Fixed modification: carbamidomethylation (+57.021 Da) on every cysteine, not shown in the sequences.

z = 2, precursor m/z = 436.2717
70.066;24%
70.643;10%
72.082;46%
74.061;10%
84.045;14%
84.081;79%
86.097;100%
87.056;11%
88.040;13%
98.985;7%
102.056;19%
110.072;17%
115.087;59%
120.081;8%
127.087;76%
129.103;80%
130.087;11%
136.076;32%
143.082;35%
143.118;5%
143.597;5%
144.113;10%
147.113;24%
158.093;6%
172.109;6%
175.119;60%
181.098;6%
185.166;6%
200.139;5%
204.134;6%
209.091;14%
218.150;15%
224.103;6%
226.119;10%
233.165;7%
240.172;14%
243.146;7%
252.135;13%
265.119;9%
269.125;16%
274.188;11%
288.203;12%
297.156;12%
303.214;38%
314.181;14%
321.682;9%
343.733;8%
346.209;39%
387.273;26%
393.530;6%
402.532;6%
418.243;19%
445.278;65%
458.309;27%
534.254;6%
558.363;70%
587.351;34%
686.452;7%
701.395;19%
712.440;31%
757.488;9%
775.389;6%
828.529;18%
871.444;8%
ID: AAK(carb)IVGAAK (85%)
Elemental formula: C38H70N12O11 | Matched intensity: 49% | Order not shown by the fragments: G6-A7
Assignments: 72.082 is V immonium; 84.081 is K-17 immonium; 86.097 is L/I immonium; 115.087 is a2; 129.103 is y1-18; 130.087 is y1-17; 143.082 is b2; 147.113 is y1; 200.139 is y2-18; 218.150 is y2; 297.156 is b3-17; 314.181 is b3; 346.209 is y4; 445.278 is y5; 558.363 is y6; 712.440 is y7-17

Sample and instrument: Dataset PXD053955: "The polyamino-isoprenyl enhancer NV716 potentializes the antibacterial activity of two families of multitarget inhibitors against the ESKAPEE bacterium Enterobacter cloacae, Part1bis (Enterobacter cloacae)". Sample: Enterobacter cloacae. Recorded for this sample: strain: ATCC 23355; material: cell lysate; extract: streptavidin enrichment of click-labelled proteins. The enzyme used for digestion was trypsin. Acquisition instrument: Q Exactive Plus. Where isotope peaks gave a fragment's charge, it was converted to its singly charged m/z.